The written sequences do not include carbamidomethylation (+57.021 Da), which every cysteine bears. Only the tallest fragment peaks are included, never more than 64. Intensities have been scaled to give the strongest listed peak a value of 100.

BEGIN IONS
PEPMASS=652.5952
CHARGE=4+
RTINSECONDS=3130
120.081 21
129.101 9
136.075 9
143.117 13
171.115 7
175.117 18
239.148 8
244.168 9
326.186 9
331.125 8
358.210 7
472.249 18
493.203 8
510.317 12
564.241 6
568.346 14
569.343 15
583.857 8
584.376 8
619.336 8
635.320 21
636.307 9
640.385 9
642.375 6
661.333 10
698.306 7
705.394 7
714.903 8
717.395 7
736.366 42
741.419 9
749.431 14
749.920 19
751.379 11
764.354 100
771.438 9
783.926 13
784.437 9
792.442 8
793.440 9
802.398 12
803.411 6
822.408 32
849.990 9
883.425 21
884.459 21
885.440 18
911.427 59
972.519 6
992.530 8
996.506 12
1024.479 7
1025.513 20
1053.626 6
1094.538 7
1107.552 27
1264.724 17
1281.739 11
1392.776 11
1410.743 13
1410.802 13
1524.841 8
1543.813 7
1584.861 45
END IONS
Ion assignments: 175.117 [y(1)], 1053.626 [y(8)], 583.857 [y(9)^2+], 1281.739 [y(10)], 705.394 [y(11)^2+], 792.442 [y(13)^2+], 472.249 [b(4)], 635.320 [b(5)], 764.354 [b(6)], 911.427 [b(7)], 510.317 [y(4)-NH3], 1264.724 [y(10)-NH3], 1392.776 [y(11)-NH3], 783.926 [y(13)-NH3^2+], 239.148 [b(2)-NH3], 326.186 [b(3)-NH3], 883.425 [a(7)], 331.125 [int SQD], 120.081 [imm(F)], 136.075 [imm(Y)]
Candidates, best first:
  VRSEYEFLSSQDLEQLRPVRR | confident, 99%
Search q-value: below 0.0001; Order taken from the database: V1-E4, E14-R20

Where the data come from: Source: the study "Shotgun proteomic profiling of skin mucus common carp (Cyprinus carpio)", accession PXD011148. Taxonomy: Cyprinus carpio. The sample: material: skin mucus; treatment: non-exposed control; group: non-exposed control. The enzyme used for digestion was trypsin. Acquisition was done on TripleTOF 5600.